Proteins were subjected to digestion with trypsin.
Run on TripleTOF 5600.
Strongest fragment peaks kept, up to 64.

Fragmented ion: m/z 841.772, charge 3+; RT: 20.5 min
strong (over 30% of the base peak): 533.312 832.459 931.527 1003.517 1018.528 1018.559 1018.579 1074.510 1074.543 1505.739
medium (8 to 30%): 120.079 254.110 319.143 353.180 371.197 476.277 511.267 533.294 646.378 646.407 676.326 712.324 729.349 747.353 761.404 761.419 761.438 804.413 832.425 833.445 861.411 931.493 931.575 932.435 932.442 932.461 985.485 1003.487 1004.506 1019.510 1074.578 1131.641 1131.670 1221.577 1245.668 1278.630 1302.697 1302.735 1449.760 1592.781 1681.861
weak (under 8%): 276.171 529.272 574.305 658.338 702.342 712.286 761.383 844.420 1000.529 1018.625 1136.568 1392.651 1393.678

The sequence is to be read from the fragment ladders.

The 3+ precursor at m/z 841.772 corresponds to a neutral mass of 2522.294 Da.

The y series goes from the C-terminus, and its starting value is water plus a proton (19.018):
y2 276.171: +257.153 = a gap that could be E + K, or R + T
y4 476.277: +200.106 = a gap that could be L/I + S, or T + V
y5 533.312: +57.035 = G
y6 646.378: +113.066 = L/I
y7 761.419: +115.041 = D
y8 832.459: +71.040 = A
y9 931.527: +99.068 = V
y10 1018.559: +87.032 = S
y11 1131.641: +113.082 = L/I
y12 1245.668: +114.027 = N
y13 1302.697: +57.029 = G
y14 1449.760: +147.063 = F
MH+ minus the last y ion: 1073.54 = residues not identified by this step

b ions in order from the N-terminus, measured from a proton (1.007):
b 371.197: +370.190 = residues not identified by this step
b 529.272: +158.075 = a gap that could be A + S, or G + T
b 676.326: +147.054 = F
b 747.353: +71.027 = A
b 861.411: +114.058 = tentatively N, or G + G
b 932.442: +71.031 = A
b 1003.487: +71.045 = A
b 1074.510: +71.023 = A
b 1221.577: +147.067 = F
b 1392.651: +171.074 = a gap that could be G + N
b 1505.739: +113.088 = L/I
b 1592.781: +87.042 = S

So far the sequence reads (370.190 Da)(158.075 Da)FA(114.058 Da)AAAFGNLSVADLG(200.106 Da)(257.153 Da), with masses in place of the unread parts. Leu and Ile weigh the same, so both are written L.

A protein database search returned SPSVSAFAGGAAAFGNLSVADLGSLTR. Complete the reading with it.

The gap of 370.190 is SPSV, calculated 370.185.
The gap of 158.075 is SA, calculated 158.069.
The gap of 114.058 is GG, calculated 114.043.
The gap of 200.106 is SL, calculated 200.116.
The gap of 257.153 is TR, calculated 257.149.
Whole peptide: calculated 2522.277 Da, measured 2522.294.

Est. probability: 99%
Ion assignments: 276.171: y2, 476.277: y4, 533.312: y5, 646.378: y6, 761.419: y7, 832.459: y8, 931.527: y9, 1018.559: y10, 1131.641: y11, 1245.668: y12, 1302.697: y13, 1449.760: y14, 371.197: b4, 529.272: b6, 676.326: b7, 747.353: b8, 861.411: b10, 932.442: b11, 1003.487: b12, 1074.510: b13, 1221.577: b14, 1278.630: b15, 1392.651: b16, 1505.739: b17, 1592.781: b18, 1000.529: y10-18, 254.110: b3-18, 353.180: b4-18, 729.349: b8-18, 985.485: b12-18, 319.143: int. FGN, 120.079: immonium F